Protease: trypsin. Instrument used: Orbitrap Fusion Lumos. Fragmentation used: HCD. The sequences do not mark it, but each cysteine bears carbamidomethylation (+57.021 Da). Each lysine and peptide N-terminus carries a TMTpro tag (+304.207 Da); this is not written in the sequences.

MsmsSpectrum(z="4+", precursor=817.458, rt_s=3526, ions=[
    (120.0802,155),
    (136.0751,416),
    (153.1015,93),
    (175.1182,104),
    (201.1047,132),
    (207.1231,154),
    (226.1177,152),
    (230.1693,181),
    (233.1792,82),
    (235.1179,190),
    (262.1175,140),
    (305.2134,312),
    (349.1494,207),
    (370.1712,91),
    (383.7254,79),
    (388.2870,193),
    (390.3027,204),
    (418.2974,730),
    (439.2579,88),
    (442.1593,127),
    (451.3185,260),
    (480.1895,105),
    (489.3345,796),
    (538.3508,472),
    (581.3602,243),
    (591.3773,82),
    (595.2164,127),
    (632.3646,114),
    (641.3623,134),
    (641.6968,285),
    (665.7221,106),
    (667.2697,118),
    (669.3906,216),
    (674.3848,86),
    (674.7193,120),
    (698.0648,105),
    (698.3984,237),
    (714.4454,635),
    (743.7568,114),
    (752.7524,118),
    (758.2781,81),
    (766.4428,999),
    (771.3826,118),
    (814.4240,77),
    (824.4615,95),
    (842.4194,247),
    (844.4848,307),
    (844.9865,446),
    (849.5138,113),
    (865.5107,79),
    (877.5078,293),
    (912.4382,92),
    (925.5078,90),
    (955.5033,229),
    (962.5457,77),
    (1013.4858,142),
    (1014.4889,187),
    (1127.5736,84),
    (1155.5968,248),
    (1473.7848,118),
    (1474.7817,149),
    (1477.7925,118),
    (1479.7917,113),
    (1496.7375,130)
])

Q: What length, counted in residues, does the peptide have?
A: 21 residues in total.

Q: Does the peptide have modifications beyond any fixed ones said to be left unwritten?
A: None.

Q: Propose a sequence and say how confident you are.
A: IYWGTATTGKPHVAYFVPMSK, probability 99%

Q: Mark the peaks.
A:
766.4428: y4
418.2974: b1
538.3508: y2
844.9865: b10^2 isotope
136.0751: Y immonium
305.2134: whole tag
844.4848: b10^2
641.6968: b12^3 isotope
451.3185: y1
581.3602: b2
698.3984: b14^3 isotope
669.3906: y3
390.3027: a1
120.0802: F immonium
641.3623: b12^3
674.7193: b13^3 isotope
698.0648: b14^3
824.4615: b4
925.5078: b5
674.3848: b13^3
591.3773: int(TGK)
865.5107: y5
383.7254: y4^2
Probably co-isolated: YESSALPSGQLTSLSEYASR, 3+, precursor 817.42. Ions: y1 175.1182, b4 771.3826, b5 842.4194, y8 912.4382, b6 955.5033, y9 1013.4858